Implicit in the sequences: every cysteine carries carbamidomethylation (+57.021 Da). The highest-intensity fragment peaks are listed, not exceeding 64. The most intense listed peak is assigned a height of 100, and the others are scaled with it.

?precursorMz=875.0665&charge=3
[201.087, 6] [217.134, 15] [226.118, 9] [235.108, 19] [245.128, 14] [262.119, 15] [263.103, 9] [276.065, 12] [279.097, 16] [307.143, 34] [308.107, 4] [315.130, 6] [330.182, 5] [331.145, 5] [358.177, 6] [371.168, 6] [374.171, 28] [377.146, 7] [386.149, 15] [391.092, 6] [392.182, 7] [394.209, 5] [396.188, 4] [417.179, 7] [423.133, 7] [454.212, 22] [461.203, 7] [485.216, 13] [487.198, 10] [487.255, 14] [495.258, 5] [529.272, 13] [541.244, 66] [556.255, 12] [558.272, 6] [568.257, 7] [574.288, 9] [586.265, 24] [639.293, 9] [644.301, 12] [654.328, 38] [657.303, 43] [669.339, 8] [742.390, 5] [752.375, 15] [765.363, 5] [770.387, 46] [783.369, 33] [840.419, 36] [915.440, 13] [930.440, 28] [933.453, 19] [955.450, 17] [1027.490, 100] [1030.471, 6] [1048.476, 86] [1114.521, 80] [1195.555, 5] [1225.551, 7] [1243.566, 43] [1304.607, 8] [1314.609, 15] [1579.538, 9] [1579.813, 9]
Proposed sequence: TPQCVALYDFNAESPFELSFCK [99%]
Modifications: only the fixed ones | Calculated monoisotopic mass: 2622.1771 Da | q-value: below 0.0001 | Source protein: Sh3-containing grb2-like protein 1 (Endophilin II) (A0A3Q0KKB5) | Protein positions: 294-315 | Organism: Schistosoma mansoni | Precursor neutral mass: 2622.178 Da
Annotated peaks: 201.087 is internal AE | 217.134 is internal PF-CO | 226.118 is internal PQ | 235.108 is internal SF | 245.128 is internal PF | 262.119 is y4-H2O^2+ | 263.103 is internal DF | 279.097 is internal YD | 307.143 is y2 | 308.107 is internal FC | 315.130 is internal NAE | 331.145 is internal CVA | 374.171 is internal PFE | 377.146 is internal DFN | 386.149 is internal PQC | 392.182 is internal LYD | 454.212 is y3 | 461.203 is internal ESPF | 485.216 is internal PQCV | 487.198 is b4 | 487.255 is internal PFEL | 541.244 is y4 | 556.255 is internal PQCVA | 558.272 is a5 | 568.257 is b5-H2O | 574.288 is internal PFELS | 586.265 is b5 | 639.293 is b6-H2O | 654.328 is y5 | 657.303 is b6 | 669.339 is internal PQCVAL | 742.390 is a7 | 752.375 is b7-H2O | 765.363 is y6-H2O | 770.387 is b7 | 783.369 is y6 | 915.440 is b8-H2O | 930.440 is y7 | 933.453 is b8 | 1027.490 is y8 | 1030.471 is b9-H2O | 1048.476 is b9 | 1114.521 is y9 | 1195.555 is b10 | 1225.551 is y10-H2O | 1243.566 is y10 | 1314.609 is y11

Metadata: Source species: Schistosoma mansoni. Sample conditions: material: esophageal fragment; time: adult, 45 days after mouse infection. Proteins were proteolysed with trypsin.